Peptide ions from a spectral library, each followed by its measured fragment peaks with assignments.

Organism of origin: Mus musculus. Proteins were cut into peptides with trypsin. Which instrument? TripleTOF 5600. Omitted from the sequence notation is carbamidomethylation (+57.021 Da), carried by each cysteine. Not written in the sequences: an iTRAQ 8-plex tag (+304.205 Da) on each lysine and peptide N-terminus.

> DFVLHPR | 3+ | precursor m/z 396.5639
103.052 3
110.070 27 [immonium H]
112.086 2 [immonium R-17]
130.096 1
140.081 5
141.092 2
141.104 1
143.101 2
145.107 2
147.109 3
158.091 5 [y1-17]
159.098 2
160.086 8
162.093 4
166.060 6
172.123 3
175.117 28 [y1]
178.132 2
185.104 1
188.149 1
201.181 5
203.183 2
212.139 3
217.106 2
219.147 2
219.191 2
223.154 4 [internal LH-28]
230.151 2
231.124 2
234.123 5
235.118 7 [internal HP]
251.149 11 [internal LH]
254.159 3 [y2-18]
255.145 18 [y2-17]
263.107 2
272.172 38 [y2]
304.226 2
305.207 10
305.210 2 [cleaved tag]
313.208 1
322.236 4
331.185 5
348.250 1
350.218 2 [internal VLH]
356.183 2
357.165 1
373.208 3
374.191 1
392.203 3 [y3-17]
409.228 3
409.230 19 [y3]
419.235 7
420.236 100 [b1]
505.288 1 [y4-17]
522.314 33 [y4]
539.309 23 [a2]
566.299 1
567.304 30 [b2]
621.385 8 [y5]
638.382 5 [a3]
666.375 11 [b3]
768.455 2 [y6]
779.464 2 [b4]
883.482 2
ID confidence: 0.99

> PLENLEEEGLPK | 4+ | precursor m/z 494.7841
130.059 9
136.079 14
141.099 36
143.104 29
145.107 36
147.109 19
155.084 13
158.081 9
159.113 10
160.088 29
166.098 11
171.059 44
187.078 8
200.141 12
201.184 57
202.091 17
203.188 25
205.192 15
215.130 13
219.187 9
219.198 30
221.194 16
226.120 16
231.113 9
233.140 8
241.083 21
284.183 10
297.159 11
305.213 61 [cleaved tag]
317.177 10
317.192 9
323.217 13
362.234 24
376.243 13
376.256 11
418.294 15
440.278 12
451.319 100 [y1]
452.279 12
452.306 10
461.325 11
489.334 19
512.290 10
515.343 12 [b2]
547.340 8
548.370 89 [y2]
548.376 25
556.255 10
565.357 10
588.396 12
598.388 15
619.369 8
644.385 23 [b3]
654.330 8
755.365 9
758.409 16
758.432 26 [b4]
784.356 19
799.337 12
803.481 17
871.513 11 [b5]
987.601 10
1000.560 20 [b6]
1129.576 10
ID confidence: 0.99

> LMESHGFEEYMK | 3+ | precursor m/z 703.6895
110.069 88 [immonium H]
136.071 11
141.092 11
141.100 11
143.099 20
143.110 8
145.100 23
147.106 21
159.095 10
160.086 27
161.106 8
163.108 8
165.113 10
177.100 16 [internal GF-28]
195.087 20 [internal HG]
201.181 100
203.181 13
205.096 8 [internal GF]
205.191 9
215.122 10
219.191 39
221.197 8
225.098 10 [internal SH]
259.090 9 [internal EE]
277.121 8
305.206 33
323.179 11
364.172 12
390.303 15 [a1]
409.220 12
411.165 8
417.289 12
418.294 84 [b1]
450.314 8
451.316 53 [y1]
480.249 54 [b6^2+]
539.785 20
549.330 38 [b2]
582.357 41 [y2]
618.301 24 [b8^2+]
621.307 14
650.390 19 [a3]
655.286 9
678.381 63 [b3]
682.825 20 [b9^2+]
737.405 11
737.422 11
745.426 24 [y3]
747.369 13
747.401 34 [b4-18]
765.381 19
765.403 60 [b4]
765.424 28
765.441 18
839.473 9
874.461 18 [y4]
874.474 24 [a5]
874.489 14
884.449 15 [b5-18]
902.470 23 [b5]
1003.521 13 [y5]
1106.553 15 [b7]
1150.579 9 [y6]
1207.605 14 [y7]
ID confidence: 0.99

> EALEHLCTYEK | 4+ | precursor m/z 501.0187
110.069 44 [immonium H]
136.074 56 [immonium Y]
141.088 8
141.099 9
143.100 14
145.110 9
147.105 16
157.093 8
158.077 11
160.085 100
162.095 26
163.094 12
163.106 10
166.097 8
172.122 48
175.116 12
201.180 34
203.183 21
205.187 8
219.182 9
219.195 25
221.191 15
229.180 19
305.211 29 [cleaved tag]
317.159 13
317.196 10
321.210 14
322.247 8
323.227 9
347.253 9
376.247 10
380.194 8
388.255 9
412.281 7
418.293 11
420.237 18
434.251 22 [b1]
440.273 9
451.302 12
451.318 45 [y1]
452.275 15
475.314 8
491.271 8
505.276 10
505.290 18 [b2]
527.334 18
527.353 11
533.322 13
562.352 8 [y2-18]
565.298 10
572.358 7
580.357 23 [y2]
618.371 10 [b3]
650.345 8
678.337 11
719.441 9
743.414 9 [y3]
747.413 50 [b4]
747.444 10
749.441 13
856.493 7
884.473 24 [b5]
884.500 12
1066.582 12
ID confidence: 0.99